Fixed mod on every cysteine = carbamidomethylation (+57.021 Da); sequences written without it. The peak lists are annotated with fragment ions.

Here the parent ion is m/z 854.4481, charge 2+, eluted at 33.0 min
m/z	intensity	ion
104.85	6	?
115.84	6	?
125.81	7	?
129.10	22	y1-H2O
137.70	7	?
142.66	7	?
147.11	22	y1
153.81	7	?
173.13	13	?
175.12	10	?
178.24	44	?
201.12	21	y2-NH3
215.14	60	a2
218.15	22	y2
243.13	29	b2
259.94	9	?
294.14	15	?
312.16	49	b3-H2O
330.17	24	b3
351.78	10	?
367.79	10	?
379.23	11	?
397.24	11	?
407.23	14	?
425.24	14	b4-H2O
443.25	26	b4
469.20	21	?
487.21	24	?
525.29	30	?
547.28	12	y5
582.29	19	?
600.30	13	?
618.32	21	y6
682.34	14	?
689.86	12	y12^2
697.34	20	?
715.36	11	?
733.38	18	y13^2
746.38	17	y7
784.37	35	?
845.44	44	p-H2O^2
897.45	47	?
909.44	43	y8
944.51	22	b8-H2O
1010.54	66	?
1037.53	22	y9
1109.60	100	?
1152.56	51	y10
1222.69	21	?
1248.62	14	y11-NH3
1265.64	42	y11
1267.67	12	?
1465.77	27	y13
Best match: EISLLDKYQANNTAK
Probability correct: 99%
Formula: C74H122N20O26; Calculated mass: 1706.8839 Da; Precursor mass error: -1.3 ppm; Bond coverage: 11 of 14; Measured neutral mass: 1706.882 Da; Order taken from the database: E1-I2, N11-T13
Likely interfering peptide: AAENTIVIISGDHNVR [z=2] - y1 175.12, b5 487.21, y4 525.29, b6 600.30, y6 697.34, y7 784.37, y8 897.45, y9 1010.54, y10 1109.60, y11 1222.69

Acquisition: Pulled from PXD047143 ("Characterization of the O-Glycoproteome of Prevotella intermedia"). Sample from Prevotella intermedia ATCC 25611 = DSM 20706. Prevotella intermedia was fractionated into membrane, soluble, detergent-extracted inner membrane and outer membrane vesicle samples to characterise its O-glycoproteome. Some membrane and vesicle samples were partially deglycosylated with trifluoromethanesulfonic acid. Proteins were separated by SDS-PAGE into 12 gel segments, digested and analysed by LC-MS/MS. Sample conditions: strain: ATCC 25611. The protease used was trypsin. Tandem mass spectra were obtained on Orbitrap Fusion Lumos.